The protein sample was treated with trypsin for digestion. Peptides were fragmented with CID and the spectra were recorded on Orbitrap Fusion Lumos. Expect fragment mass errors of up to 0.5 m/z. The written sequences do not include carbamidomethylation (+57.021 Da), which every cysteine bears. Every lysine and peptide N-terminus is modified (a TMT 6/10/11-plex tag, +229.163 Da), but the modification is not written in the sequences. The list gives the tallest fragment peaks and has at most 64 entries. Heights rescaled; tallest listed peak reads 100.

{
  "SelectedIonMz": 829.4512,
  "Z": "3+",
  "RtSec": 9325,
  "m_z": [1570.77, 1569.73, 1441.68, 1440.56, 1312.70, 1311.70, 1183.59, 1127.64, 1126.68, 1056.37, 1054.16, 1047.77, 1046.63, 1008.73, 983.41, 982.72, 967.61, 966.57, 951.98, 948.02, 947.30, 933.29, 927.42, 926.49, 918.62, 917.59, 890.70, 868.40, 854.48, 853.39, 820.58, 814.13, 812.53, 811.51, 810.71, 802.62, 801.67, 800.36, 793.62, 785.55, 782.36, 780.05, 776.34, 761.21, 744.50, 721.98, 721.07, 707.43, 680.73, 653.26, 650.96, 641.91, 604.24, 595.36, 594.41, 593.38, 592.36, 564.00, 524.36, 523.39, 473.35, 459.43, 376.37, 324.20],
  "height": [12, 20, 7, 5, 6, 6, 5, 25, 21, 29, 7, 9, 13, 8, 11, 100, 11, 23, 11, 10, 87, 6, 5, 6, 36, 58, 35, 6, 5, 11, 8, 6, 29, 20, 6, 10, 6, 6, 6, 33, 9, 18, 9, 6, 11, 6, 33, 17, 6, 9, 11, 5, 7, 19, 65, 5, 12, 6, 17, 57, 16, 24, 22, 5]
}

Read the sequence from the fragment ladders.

At charge 3+, a precursor m/z of 829.4512 gives a neutral mass of 2485.332 Da.

Reading from the C-terminal end, the y series starts at water plus a proton (19.018):
y1 376.37: +357.35 = K(+229.16)
y2 523.39: +147.02 = F
y3 594.41: +71.02 = A
y4 707.43: +113.02 = L/I
y5 820.58: +113.15 = L/I
y6 917.59: +97.01 = P
y7 1046.63: +129.04 = E
What is left from the last y ion to MH+: 1439.71 = an unread stretch

From a start of one proton (1.007), the b ions read from the N-terminal end:
b ion 653.26: +652.25 = an unread stretch
b ion 782.36: +129.10 = E
b ion 853.39: +71.03 = A
b ion 966.57: +113.18 = L/I
b ion 1126.68: +160.11 = C(+57.02)
b ion 1183.59: +56.91 = G
b ion 1311.70: +128.11 = Q
b ion 1569.73: +258.03 = tentatively E + E

b 1311.70 plus y 1046.63 differs from the neutral mass plus two protons by 129.02 = E

What the steps support is <gap 652.25>EALCGQEEPLLAFK; they leave the rest open. L = Leu or Ile.

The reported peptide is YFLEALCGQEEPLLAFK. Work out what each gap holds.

- [TMT6plex]-YFL: calculated 652.379, observed 652.25
Its calculated mass is 2485.333 Da, and the precursor gives 2485.332.

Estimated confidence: 99%
Ion assignments: y(1) (376.37) | y(6)^2 (459.43) | y(2) (523.39) | y(2) 13C (524.36) | b(8)^2 (592.36) | y(3) (594.41) | y(3) 13C (595.36) | b(3) (653.26) | y(4) (707.43) | b(10)^2 (721.07) | y(11)^2 (761.21) | b(11)-H2O^2 (776.34) | b(4) (782.36) | b(11)^2 (785.55) | y(5)-H2O (802.62) | y(5) (820.58) | b(5) (853.39) | b(5) 13C (854.48) | b(13)^2 (890.70) | y(6) (917.59) | y(6) 13C (918.62) | b(14)^2 (947.30) | b(6) (966.57) | b(6) 13C (967.61) | b(15)^2 (982.72) | y(7) (1046.63) | b(16)^2 (1056.37) | b(7) (1126.68) | b(8) (1183.59) | b(9) (1311.70) | b(9) 13C (1312.70) | b(11) (1569.73) | b(11) 13C (1570.77)